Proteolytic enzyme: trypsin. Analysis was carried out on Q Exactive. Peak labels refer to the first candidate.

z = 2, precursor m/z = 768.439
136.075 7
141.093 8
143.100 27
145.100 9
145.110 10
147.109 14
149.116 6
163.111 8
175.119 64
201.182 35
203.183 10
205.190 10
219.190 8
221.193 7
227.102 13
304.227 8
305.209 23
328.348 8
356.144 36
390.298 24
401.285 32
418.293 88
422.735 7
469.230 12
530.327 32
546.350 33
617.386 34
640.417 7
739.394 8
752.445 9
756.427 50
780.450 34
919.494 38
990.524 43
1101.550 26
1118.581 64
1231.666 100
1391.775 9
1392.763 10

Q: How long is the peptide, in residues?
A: Number of residues: 10.

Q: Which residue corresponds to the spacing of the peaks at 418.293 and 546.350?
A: Between the peaks lies a gap of 128.057, matching glutamine (Q), for which the residue mass is 128.059.

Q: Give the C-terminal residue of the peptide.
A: R, arginine.

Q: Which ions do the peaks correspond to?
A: 136.075: imm. Y; 175.119: y1; 227.102: internal-PE; 305.209: cleaved tag; 356.144: internal-PEE; 390.298: a1; 401.285: y3; 418.293: b1; 469.230: internal-PEEL; 530.327: y4; 546.350: b2; 617.386: b3; 739.394: y6-NH3; 756.427: y6; 780.450: b4; 919.494: y7; 990.524: y8; 1101.550: y9-NH3; 1118.581: y9; 1231.666: b8-NH3

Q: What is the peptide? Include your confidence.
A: (+304.21)-LQAYPEELIR (prob. 99%)

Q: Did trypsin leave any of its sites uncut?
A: The peptide contains none.

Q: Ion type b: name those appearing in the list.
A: b1, b2, b3 and b4.

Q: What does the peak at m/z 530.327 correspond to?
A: The peak at m/z 530.327 is y4: the last 4 residues (ELIR), charge 1+.

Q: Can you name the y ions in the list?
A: y1, y3, y4, y6, y7, y8 and y9.